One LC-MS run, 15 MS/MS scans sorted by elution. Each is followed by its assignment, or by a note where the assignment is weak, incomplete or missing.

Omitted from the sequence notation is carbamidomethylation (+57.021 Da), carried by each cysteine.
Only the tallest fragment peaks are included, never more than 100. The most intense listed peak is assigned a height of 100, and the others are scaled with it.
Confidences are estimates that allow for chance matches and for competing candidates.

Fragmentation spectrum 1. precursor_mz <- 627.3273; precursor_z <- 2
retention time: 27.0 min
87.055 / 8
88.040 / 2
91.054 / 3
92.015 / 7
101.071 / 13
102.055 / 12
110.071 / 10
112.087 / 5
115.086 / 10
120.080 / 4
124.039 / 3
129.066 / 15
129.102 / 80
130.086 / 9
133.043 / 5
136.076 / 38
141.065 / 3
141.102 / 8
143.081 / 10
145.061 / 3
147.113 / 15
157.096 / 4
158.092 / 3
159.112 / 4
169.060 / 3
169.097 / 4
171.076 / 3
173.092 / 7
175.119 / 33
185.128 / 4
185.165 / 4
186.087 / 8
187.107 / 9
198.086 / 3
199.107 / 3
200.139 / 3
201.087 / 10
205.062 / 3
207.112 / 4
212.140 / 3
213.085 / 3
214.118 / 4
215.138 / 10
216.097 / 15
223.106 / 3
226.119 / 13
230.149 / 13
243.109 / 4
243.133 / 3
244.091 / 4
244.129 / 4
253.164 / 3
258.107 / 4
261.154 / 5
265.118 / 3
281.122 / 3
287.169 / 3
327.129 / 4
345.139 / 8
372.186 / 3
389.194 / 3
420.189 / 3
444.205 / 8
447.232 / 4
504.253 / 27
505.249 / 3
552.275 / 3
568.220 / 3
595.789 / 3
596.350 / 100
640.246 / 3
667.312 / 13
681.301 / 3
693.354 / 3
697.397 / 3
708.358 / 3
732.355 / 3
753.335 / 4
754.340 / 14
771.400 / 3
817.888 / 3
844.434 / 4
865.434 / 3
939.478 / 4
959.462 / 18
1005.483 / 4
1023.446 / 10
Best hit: unknown

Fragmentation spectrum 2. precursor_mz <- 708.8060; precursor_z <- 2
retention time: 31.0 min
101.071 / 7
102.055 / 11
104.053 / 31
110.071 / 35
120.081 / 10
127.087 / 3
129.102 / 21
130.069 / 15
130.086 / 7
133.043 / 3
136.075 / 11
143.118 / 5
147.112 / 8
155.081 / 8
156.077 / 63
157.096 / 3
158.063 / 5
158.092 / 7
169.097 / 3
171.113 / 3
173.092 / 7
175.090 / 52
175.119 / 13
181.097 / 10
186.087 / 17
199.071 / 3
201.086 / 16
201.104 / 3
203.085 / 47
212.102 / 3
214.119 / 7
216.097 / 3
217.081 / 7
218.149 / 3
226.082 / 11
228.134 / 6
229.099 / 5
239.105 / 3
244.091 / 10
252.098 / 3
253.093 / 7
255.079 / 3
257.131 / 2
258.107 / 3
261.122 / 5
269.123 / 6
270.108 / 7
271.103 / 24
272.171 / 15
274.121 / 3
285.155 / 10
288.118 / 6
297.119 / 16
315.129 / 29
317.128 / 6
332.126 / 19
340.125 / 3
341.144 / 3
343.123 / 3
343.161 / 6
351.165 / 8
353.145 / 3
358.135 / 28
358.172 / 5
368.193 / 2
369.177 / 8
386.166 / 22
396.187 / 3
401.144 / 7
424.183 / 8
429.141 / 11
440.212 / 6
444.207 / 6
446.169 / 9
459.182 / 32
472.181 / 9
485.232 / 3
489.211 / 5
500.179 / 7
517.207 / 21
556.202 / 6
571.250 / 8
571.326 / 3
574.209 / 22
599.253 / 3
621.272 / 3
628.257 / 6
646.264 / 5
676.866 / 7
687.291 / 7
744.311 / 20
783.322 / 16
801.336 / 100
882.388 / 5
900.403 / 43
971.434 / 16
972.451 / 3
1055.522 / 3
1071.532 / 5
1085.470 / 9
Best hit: unassigned

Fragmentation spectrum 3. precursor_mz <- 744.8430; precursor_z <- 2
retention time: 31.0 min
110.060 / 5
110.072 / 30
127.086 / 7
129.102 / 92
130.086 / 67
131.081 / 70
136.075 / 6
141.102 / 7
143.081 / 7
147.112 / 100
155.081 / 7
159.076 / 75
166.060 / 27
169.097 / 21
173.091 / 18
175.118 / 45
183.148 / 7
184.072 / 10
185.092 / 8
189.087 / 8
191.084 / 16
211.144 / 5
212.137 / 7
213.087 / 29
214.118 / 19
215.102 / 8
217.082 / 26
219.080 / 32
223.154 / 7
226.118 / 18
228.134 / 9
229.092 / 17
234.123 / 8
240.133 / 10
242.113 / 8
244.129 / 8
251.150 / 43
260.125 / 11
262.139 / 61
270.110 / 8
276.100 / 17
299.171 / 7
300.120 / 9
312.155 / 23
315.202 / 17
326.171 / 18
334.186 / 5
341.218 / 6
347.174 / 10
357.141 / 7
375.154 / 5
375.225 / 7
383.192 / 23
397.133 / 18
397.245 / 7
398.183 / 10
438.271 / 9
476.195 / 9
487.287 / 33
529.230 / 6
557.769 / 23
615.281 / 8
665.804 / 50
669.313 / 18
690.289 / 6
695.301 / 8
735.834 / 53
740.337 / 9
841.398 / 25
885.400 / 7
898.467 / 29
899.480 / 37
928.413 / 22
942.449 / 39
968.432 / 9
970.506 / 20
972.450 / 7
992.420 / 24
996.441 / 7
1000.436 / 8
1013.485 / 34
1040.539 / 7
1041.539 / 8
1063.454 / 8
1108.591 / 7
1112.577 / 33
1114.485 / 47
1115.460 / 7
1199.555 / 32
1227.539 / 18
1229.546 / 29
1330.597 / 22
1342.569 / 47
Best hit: none found

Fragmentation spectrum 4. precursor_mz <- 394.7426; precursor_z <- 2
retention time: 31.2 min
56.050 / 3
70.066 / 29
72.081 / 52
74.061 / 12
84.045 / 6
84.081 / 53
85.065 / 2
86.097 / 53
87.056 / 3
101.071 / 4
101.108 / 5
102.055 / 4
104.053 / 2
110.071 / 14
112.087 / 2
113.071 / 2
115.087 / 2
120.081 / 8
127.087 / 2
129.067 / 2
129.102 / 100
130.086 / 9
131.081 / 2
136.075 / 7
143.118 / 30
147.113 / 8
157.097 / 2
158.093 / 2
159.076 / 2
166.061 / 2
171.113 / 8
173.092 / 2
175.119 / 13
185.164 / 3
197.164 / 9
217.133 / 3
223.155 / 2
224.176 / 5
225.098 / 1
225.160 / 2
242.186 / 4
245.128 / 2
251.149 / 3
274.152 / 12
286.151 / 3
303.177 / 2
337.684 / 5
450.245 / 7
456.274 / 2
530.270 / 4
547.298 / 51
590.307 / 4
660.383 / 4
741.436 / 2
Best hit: no reliable match

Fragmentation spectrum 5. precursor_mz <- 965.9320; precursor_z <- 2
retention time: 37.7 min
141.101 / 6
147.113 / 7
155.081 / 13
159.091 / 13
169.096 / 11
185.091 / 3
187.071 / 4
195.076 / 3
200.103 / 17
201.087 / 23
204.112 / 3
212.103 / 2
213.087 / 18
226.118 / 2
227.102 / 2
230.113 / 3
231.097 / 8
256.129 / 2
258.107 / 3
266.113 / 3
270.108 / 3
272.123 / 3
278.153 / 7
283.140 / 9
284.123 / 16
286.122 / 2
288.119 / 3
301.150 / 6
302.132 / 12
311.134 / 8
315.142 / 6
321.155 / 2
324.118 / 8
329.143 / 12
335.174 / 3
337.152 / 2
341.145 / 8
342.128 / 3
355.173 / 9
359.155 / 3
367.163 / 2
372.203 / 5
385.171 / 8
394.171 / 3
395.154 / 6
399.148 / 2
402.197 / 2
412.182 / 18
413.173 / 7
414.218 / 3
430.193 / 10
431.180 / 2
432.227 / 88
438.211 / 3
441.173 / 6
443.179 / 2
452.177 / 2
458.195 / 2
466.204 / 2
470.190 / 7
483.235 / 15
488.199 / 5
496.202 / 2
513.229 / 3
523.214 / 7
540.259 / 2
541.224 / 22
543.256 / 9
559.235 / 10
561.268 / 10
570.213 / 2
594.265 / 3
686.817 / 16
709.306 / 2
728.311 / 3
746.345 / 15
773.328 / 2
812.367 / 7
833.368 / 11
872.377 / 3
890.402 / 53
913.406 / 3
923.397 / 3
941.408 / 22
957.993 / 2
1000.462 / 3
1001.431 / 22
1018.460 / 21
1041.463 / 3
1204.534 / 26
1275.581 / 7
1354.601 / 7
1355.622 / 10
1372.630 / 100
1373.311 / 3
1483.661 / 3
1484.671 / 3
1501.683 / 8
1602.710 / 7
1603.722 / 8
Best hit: no reliable match

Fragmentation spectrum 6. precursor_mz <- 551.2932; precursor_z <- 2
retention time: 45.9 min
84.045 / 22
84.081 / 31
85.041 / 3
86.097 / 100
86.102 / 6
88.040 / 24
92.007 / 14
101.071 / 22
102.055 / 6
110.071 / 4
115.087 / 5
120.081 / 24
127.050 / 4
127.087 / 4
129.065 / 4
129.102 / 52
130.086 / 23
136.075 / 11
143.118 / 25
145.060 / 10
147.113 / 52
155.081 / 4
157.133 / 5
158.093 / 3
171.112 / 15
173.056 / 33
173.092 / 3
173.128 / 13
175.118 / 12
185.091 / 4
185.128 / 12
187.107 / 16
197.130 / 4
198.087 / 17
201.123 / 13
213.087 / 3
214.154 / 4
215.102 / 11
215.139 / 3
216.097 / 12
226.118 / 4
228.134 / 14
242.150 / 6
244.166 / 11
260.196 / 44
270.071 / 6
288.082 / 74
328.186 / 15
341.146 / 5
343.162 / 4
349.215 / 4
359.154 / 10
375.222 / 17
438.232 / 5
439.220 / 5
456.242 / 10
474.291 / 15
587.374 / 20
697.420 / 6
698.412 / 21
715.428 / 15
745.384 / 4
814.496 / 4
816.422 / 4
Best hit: no confident match

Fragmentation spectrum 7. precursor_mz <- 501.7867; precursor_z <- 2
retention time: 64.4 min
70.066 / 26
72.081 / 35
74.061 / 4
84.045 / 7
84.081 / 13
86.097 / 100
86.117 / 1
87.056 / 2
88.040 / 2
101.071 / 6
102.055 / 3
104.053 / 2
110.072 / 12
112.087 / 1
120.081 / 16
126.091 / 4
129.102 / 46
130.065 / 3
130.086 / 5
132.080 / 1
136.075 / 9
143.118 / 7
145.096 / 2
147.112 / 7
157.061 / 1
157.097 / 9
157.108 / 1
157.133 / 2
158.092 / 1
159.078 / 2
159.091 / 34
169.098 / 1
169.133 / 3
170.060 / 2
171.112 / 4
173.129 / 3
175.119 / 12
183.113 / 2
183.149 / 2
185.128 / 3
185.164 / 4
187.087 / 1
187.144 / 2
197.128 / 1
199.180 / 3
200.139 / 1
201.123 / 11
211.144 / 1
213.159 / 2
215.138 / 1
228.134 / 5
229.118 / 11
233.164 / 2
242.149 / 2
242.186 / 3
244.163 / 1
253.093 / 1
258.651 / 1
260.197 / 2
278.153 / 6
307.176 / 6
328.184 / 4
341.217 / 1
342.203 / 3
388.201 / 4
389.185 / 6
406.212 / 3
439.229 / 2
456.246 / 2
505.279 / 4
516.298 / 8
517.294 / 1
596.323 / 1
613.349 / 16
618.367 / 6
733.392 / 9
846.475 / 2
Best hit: unknown

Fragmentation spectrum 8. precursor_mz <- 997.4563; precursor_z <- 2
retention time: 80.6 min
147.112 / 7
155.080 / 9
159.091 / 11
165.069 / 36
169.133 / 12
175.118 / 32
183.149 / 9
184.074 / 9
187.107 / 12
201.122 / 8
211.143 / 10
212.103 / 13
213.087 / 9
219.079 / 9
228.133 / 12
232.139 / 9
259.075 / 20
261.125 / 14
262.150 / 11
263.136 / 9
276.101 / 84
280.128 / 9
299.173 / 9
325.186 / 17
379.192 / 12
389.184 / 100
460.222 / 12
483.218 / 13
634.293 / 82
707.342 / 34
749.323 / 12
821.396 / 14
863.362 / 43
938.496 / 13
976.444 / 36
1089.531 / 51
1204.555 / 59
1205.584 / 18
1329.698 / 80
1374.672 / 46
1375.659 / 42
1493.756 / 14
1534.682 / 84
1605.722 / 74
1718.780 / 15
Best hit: no peptide assigned

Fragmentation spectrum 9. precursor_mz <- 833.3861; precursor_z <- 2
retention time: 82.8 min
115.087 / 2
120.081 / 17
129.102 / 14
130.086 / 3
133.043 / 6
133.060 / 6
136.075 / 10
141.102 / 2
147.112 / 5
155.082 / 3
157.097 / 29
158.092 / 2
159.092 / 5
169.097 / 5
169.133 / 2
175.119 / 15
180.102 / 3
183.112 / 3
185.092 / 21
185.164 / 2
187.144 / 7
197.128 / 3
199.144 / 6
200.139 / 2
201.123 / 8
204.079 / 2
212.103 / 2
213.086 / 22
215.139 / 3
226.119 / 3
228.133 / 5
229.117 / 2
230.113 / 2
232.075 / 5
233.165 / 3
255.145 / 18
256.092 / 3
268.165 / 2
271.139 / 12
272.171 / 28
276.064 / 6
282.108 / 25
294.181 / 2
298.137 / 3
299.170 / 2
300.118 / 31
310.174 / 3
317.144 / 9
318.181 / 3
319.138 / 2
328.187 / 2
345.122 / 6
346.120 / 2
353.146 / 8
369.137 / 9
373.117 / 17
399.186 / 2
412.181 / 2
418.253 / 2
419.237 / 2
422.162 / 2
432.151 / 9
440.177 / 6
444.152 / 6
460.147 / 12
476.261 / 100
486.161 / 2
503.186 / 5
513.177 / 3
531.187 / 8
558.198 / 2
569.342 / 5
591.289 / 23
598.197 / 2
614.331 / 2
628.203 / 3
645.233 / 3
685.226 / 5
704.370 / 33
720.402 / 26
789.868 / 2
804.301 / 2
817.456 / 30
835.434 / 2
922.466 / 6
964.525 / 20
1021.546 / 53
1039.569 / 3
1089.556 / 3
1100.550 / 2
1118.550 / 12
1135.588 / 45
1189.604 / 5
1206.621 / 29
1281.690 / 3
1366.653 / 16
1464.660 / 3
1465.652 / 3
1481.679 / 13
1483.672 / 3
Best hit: none found

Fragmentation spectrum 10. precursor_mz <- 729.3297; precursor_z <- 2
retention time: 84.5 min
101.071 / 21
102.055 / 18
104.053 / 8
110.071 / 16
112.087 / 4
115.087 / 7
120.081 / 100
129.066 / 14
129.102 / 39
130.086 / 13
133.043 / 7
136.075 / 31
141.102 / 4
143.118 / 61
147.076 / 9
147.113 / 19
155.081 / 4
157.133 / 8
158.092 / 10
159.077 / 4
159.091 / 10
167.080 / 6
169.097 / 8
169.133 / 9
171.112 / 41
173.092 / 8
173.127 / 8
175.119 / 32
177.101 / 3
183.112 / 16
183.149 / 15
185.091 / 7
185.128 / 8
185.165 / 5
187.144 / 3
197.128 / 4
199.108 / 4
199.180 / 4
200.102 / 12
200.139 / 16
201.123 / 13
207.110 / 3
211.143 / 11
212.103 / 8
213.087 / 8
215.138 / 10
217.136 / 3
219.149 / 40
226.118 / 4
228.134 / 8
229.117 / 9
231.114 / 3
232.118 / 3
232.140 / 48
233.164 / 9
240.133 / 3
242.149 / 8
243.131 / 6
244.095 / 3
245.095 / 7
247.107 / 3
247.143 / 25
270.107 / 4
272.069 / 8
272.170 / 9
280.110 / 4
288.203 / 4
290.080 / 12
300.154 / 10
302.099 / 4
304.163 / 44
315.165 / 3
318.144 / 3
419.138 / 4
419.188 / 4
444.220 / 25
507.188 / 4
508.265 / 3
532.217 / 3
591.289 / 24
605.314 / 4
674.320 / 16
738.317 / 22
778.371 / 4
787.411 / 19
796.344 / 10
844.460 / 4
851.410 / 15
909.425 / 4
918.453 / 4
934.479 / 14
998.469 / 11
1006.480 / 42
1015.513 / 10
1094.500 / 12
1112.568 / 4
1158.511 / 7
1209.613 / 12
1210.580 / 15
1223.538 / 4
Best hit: no peptide assigned

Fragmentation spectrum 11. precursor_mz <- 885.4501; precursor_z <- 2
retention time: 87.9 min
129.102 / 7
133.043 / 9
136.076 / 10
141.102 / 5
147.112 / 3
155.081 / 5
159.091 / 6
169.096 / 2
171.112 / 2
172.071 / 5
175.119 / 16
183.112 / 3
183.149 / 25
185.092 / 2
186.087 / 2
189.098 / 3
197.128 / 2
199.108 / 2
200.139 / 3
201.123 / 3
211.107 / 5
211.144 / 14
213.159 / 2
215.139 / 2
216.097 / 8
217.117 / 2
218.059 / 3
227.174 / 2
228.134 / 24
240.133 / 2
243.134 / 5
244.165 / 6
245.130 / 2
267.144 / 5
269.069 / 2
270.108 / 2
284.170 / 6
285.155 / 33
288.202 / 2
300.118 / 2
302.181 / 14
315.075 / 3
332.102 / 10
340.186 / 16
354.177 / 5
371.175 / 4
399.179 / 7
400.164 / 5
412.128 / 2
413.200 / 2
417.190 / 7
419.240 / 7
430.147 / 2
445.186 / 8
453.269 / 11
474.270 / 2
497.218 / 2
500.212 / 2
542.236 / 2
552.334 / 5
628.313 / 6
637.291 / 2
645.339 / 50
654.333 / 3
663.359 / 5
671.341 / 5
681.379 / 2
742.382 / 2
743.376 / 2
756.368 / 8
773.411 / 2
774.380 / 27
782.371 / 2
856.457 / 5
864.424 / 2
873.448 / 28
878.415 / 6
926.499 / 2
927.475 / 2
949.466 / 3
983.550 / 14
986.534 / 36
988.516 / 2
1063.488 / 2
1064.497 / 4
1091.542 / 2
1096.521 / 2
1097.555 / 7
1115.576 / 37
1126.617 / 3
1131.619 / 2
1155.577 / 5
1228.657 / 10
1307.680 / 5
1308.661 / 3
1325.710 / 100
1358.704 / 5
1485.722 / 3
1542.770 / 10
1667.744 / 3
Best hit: unknown

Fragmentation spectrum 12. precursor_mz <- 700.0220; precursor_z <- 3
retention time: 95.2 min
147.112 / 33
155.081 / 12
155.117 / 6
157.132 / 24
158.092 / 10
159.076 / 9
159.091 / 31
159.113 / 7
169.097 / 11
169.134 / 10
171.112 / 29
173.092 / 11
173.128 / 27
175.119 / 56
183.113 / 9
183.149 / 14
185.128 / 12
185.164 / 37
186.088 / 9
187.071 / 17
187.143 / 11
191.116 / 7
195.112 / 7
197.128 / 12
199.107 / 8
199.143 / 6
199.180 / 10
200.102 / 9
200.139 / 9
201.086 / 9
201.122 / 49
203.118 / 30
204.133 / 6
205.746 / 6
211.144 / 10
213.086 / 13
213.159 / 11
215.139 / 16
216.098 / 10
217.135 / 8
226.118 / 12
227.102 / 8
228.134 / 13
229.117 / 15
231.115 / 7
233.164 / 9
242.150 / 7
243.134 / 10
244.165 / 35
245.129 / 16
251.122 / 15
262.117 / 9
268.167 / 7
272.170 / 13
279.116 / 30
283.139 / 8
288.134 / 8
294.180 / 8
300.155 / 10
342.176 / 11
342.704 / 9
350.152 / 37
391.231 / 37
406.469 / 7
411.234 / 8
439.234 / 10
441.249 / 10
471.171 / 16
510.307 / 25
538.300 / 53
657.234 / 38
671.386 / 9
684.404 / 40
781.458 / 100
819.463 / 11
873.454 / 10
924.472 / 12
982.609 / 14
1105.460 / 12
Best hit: unidentified

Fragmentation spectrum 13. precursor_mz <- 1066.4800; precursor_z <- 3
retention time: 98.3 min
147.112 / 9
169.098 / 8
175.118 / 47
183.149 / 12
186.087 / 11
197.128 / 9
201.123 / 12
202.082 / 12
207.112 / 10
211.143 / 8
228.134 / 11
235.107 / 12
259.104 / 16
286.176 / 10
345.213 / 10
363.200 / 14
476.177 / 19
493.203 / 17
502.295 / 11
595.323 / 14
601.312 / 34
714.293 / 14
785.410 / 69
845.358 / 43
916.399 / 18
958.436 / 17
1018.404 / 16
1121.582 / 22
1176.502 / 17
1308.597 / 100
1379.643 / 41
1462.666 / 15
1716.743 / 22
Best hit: unassigned

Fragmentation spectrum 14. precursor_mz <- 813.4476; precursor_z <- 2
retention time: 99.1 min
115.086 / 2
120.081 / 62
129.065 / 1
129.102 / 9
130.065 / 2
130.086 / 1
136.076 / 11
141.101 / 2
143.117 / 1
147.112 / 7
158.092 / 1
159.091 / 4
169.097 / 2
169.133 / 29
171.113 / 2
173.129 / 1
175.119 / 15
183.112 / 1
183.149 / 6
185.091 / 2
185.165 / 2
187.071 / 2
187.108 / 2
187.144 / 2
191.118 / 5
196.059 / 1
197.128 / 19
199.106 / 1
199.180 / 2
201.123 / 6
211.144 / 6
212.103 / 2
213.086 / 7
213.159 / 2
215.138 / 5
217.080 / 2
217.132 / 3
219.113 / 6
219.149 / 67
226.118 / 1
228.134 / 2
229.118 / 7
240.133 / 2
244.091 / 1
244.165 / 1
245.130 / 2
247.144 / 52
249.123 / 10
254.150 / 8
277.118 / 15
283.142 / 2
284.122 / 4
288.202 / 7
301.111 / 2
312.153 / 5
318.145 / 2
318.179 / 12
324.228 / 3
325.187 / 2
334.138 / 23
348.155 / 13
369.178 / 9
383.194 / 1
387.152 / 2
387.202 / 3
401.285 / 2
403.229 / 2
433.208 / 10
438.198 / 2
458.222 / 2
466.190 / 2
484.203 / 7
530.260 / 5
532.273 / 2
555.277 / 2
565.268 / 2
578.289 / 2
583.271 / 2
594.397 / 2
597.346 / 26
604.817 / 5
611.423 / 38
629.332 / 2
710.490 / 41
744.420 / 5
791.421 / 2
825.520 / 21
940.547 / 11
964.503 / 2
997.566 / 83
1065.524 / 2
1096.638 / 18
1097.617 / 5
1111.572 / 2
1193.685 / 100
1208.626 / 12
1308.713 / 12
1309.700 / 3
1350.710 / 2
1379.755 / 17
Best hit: no confident match

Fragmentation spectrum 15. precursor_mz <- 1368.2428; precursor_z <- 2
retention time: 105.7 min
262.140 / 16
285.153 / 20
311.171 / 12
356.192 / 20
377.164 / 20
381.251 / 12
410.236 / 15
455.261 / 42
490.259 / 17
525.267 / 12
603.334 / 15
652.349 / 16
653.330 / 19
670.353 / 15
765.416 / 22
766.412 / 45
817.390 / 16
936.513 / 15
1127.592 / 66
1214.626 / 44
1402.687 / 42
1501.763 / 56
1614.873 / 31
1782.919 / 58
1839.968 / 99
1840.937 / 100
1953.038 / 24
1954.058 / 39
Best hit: not identified

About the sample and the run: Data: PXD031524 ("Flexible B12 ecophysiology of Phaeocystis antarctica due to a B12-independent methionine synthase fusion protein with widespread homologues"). This sample is of Phaeocystis antarctica origin. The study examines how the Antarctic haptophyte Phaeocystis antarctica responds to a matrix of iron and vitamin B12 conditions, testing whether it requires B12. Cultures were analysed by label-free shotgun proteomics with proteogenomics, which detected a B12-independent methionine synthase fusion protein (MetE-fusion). Enzyme: trypsin. Instrument | Q Exactive.